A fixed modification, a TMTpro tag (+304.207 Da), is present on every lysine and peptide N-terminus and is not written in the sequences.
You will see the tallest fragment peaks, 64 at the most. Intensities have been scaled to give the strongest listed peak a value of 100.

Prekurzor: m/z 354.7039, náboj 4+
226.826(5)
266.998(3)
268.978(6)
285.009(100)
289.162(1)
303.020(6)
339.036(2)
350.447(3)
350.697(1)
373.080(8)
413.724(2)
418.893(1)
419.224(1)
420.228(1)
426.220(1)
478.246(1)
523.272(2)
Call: REFRPHNR (fairly confident, 90%)
Formula: C55[13C]7H99N21[15N]2O15
Bond coverage: 5 of 7
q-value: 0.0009
Protein match: Transcription termination factor Rho (rho, Q6MRL2)
Position in protein: 78-85
Observed mass: 1414.786 Da
Order not fixed by the main ion series: F3-R4, N7-R8
Peak annotations:
226.826(5) = ?
266.998(3) = ?
268.978(6) = ?
285.009(100) = ?
289.162(1) = y2
303.020(6) = ?
339.036(2) = ?
350.447(3) = parent-NH3^4
350.697(1) = parent-NH3^4 13C
373.080(8) = ?
413.724(2) = y6^2
418.893(1) = ?
419.224(1) = ?
420.228(1) = ?
426.220(1) = y3
478.246(1) = y7^2
523.272(2) = y4

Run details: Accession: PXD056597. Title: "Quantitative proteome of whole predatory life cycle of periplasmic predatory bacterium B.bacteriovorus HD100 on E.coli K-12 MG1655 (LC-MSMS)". Organism of origin: Bdellovibrio bacteriovorus HD100. The sample: strain: HD100 and K-12 MG1655; material: cell pellet; genotype: wild type; medium: Ca/HEPES buffer. Digestion enzyme: trypsin. Data acquired on Orbitrap Fusion Lumos.